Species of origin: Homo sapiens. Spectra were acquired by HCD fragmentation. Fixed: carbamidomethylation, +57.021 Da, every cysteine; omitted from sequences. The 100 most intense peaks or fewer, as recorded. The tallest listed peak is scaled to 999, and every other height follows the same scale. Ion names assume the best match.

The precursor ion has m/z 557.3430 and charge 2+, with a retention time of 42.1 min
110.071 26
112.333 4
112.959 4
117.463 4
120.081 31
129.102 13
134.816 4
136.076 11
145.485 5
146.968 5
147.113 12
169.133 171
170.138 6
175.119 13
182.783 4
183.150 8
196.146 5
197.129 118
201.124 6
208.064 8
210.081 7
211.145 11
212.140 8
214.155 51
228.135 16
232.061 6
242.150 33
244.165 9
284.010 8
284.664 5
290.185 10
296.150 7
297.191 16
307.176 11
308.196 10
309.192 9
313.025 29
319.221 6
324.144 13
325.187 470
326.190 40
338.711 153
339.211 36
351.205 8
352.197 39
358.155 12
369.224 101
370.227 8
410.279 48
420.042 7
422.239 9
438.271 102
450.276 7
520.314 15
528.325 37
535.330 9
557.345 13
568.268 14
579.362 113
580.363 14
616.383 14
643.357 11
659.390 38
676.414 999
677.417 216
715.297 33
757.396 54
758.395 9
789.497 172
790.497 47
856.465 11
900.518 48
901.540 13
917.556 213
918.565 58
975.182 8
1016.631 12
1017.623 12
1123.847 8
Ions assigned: y1+ at 175.119, y3+ at 369.224, y5+ at 579.362, y5++ at 290.185, y6+ at 676.414, y6++ at 338.711, y7+ at 789.497, y8+ at 917.556, y9+ at 1016.631, b2+ at 197.129, b3+ at 325.187, b4+ at 438.271, b5+ at 535.330, y3-NH3+ at 352.197, y6-NH3+ at 659.390, b3-H2O+ at 307.176, a2+ at 169.133, a3+ at 297.191, a4+ at 410.279, precursor++ at 557.345, internal LP-CO at 183.150, internal LP at 211.145, internal QL-CO at 214.155, internal VQ at 228.135, internal QL at 242.150, internal LPP at 308.196, a2+ iso1 at 170.138, b3+ iso1 at 326.190, y6++ iso1 at 339.211, y3+ iso1 at 370.227, y5+ iso1 at 580.363, y6+ iso1 at 677.417, y7+ iso1 at 790.497, y8+ iso1 at 918.565
Top candidate: PVQLPPLPPR, probability 0.99
Molecular formula: C53H88N14O12
Share of listed intensity explained: 85%
Protein match: SLP adapter and CSK-interacting membrane protein (SCIMP, Q6UWF3)
Protein positions: 77-86